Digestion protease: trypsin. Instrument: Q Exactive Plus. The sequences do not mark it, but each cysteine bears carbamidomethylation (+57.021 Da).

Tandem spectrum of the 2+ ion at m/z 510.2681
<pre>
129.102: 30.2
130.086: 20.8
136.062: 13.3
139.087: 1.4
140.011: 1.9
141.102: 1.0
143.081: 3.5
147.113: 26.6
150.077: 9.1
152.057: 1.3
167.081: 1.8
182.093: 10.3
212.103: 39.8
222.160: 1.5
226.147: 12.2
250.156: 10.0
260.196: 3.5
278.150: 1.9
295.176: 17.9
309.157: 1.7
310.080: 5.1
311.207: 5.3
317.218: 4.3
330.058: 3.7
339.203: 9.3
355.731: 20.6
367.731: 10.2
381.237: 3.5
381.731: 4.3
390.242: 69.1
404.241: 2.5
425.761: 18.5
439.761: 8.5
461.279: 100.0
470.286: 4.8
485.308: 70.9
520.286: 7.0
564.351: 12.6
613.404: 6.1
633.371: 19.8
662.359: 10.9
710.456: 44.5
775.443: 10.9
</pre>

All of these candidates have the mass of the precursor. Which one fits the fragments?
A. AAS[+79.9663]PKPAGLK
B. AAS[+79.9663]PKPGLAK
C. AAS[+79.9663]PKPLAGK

A, that is, AAS[+79.9663]PKPAGLK. Matched b and y ions stand at 9 for A, 7 for B and 7 for C.

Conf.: confident
Assigned peaks: 461.279: parent-H3PO4++; 485.308: y(5); 390.242: y(8)-H3PO4++; 710.456: y(7); 212.103: b(3)-H3PO4; 129.102: y(1)-H2O; 147.113: y(1); 130.086: y(1)-NH3; 355.731: y(7)++; 425.761: y(9)-H3PO4++; 564.351: int(PKPAGL); 775.443: b(9)-H3PO4; 662.359: b(8)-H3PO4; 339.203: int(PAGL); 613.404: y(6); 310.080: b(3); 317.218: y(3); 143.081: b(2); 260.196: y(2); 309.157: b(4)-H3PO4